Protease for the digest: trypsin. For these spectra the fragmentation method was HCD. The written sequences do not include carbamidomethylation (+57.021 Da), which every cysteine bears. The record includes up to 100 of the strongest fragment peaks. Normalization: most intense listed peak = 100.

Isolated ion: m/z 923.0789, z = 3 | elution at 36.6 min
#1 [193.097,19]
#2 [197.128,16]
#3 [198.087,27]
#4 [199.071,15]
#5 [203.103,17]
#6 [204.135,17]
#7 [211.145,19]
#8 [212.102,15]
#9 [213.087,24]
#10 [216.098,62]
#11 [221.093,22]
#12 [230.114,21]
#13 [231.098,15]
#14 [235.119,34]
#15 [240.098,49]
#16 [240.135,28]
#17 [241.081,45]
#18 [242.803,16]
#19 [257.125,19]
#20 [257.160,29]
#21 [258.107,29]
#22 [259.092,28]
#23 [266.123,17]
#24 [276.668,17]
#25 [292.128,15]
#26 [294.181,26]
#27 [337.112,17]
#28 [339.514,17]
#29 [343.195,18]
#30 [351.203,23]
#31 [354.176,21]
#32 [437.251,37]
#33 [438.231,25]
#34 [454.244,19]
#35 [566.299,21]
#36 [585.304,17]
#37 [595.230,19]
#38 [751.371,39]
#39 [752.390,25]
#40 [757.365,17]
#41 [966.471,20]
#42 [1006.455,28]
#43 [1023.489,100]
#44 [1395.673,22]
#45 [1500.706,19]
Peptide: TNTDGAGYGSTGYGASGGGIGNTGQEYVR [60%] / another sequence or form [40%]
Observed mass: 2766.215 Da
Annotated peaks: y9 (1023.49), b2 (216.10), y6 (751.37), y3 (437.25), y2-NH3 (257.16), y9-NH3 (1006.46), b2-H2O (198.09), y4 (566.30), y8 (966.47), int. AGY (292.13), b2-NH3 (199.07)